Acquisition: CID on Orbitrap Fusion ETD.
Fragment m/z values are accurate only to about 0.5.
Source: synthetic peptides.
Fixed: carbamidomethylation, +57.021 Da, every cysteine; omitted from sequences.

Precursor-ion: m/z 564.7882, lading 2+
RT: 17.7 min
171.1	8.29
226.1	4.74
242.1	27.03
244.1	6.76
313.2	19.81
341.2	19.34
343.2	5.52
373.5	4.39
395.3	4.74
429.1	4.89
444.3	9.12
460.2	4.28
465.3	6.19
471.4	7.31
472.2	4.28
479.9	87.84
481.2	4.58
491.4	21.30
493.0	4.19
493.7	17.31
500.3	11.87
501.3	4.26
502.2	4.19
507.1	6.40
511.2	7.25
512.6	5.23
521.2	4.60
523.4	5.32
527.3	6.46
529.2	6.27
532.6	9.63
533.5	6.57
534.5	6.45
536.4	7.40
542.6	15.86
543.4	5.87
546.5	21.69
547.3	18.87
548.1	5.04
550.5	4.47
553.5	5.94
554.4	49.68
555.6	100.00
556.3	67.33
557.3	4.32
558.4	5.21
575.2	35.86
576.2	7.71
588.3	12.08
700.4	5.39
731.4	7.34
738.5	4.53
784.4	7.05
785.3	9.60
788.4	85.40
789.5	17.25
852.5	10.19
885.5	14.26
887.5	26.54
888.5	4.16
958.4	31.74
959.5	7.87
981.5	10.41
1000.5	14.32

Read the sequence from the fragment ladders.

With a charge of 2+, the precursor at m/z 564.7882 amounts to 1127.562 Da as a neutral molecule.

y series, C-terminal end first, starting from the mass of water plus a proton (19.018):
y? 575.2: +556.2 = residues not identified by this step
y? 731.4: +156.2 = R
y? 788.4: +57.0 = G
y? 887.5: +99.1 = V
y? 958.4: +70.9 = A
From the last y ion to the whole peptide (MH+): 170.2 = tentatively A + V, or G + L/I, order unknown

b-ion ladder, read starting at the N-terminus, from a single proton (1.007):
b2 171.1: +170.1 = tentatively A + V, or G + L/I, order unknown
b3 242.1: +71.0 = A
b4 341.2: +99.1 = V
b6 554.4: +213.2 = tentatively G + R, or N + V, order unknown
b8 738.5: +184.1 = tentatively A + L/I, or P + S, order unknown
b9 852.5: +114.0 = N
b10 981.5: +129.0 = E
Remainder from the last b ion to MH+ minus water: 129.1 = E

These singly charged ions give only part of the sequence: <gap 170.1>AVGR<gap 184.1>NEE.

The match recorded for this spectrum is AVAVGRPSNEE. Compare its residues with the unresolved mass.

- AV: calculated 170.106, observed 170.1
- PS: calculated 184.085, observed 184.1
Total: 1127.557 Da calculated, 1127.562 Da from the precursor.

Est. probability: 99%
Peak labels: b2 = 171.1, b3 = 242.1, a4 = 313.2, b4 = 341.2, y8²⁺ = 444.3, y4-H2O = 460.2, y9²⁺ = 479.9, b10²⁺ = 491.4, b6-H2O = 536.4, b6 = 554.4, parent-H2O²⁺ = 555.6, y5 = 575.2, y5+i = 576.2, y6 = 731.4, b8 = 738.5, y7 = 788.4, y7+i = 789.5, b9 = 852.5, y8 = 887.5, y8+i = 888.5, y9 = 958.4, y9+i = 959.5, b10 = 981.5